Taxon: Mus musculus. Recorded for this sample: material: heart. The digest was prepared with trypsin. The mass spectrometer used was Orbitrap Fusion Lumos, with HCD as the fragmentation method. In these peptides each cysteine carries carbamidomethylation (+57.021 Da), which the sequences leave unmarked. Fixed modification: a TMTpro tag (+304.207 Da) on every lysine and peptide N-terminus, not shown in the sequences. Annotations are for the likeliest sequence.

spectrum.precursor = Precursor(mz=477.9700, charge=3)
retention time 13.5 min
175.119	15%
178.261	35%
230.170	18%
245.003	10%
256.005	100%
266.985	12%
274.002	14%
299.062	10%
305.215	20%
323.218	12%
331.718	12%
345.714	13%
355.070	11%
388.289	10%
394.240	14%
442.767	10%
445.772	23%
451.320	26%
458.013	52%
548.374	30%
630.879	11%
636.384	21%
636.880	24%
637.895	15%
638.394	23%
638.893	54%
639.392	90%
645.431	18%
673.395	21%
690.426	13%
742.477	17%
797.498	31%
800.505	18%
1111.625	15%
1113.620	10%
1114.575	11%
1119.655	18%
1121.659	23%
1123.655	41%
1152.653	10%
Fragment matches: 451.32 = y_1, 548.37 = y_2, 645.43 = y_3, 323.22 = y_3 2+, 742.48 = y_4, 690.43 = b_3, 345.71 = b_3 2+, 394.24 = b_4 2+, 442.77 = b_5 2+, 673.40 = b_3-NH3, 305.22 = cleaved tag
Leading candidate: RTQPPPK, 0.95
PTMs: only the fixed ones | Calculated mass: 1430.8855 Da | Explained intensity: 21% | Bonds covered: 4 of 6 | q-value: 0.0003 | Protein match: NADH dehydrogenase [ubiquinone] 1 alpha subcomplex subunit 7 (Ndufa7, Q9Z1P6) | Protein's organism: Mus musculus | Precursor neutral mass: 1430.888 Da | Stretches of unproven order: R1-Q3